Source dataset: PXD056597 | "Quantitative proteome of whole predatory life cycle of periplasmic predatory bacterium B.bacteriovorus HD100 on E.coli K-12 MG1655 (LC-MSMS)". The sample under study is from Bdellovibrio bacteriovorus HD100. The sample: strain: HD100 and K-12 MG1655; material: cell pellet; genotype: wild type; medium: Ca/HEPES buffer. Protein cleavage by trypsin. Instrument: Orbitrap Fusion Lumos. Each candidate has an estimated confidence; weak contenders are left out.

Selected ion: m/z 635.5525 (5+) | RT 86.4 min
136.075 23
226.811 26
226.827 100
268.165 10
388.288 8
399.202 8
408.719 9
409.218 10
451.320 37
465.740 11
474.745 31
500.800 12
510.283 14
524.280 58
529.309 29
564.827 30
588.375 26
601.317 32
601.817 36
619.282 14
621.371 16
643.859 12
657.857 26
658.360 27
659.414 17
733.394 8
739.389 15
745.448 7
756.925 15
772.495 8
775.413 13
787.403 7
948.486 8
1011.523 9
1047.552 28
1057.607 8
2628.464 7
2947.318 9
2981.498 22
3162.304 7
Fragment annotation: 451.320 = y1, 588.375 = y2, 659.414 = y3, 772.495 = y4, 500.800 = y6(2+), 1057.607 = y7, 529.309 = y7(2+), 564.827 = y8(2+), 621.371 = y9(2+), 756.925 = y12(2+), 733.394 = b3, 948.486 = b5, 474.745 = b5(2+), 1047.552 = b6, 524.280 = b6(2+), 601.317 = b8(2+), 657.857 = b9(2+), 739.389 = b10(2+), 408.719 = b4-H2O(2+), 465.740 = b5-H2O(2+), 268.165 = internal PGI, 399.202 = internal GPML, 136.075 = imm(Y), 601.817 = b8(2+) M+1, 658.360 = b9(2+) M+1
Rank 1: [TMTpro]-HYQTNVPGIYAIGDVIAGPMLAHK[TMTpro], probability 99%
PTMs: a TMTpro tag on the N-terminus and a TMTpro tag on K24 | Elemental formula: C133[13C]14H231N33[15N]4O38S | Explained intensity: 66% | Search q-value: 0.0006 | Species: Bdellovibrio bacteriovorus | Measured neutral mass: 3172.726 Da | Order not fixed by the main ion series: H1-Q3, T4-N5, P7-G8, A11-I12, G13-V15, P19-M20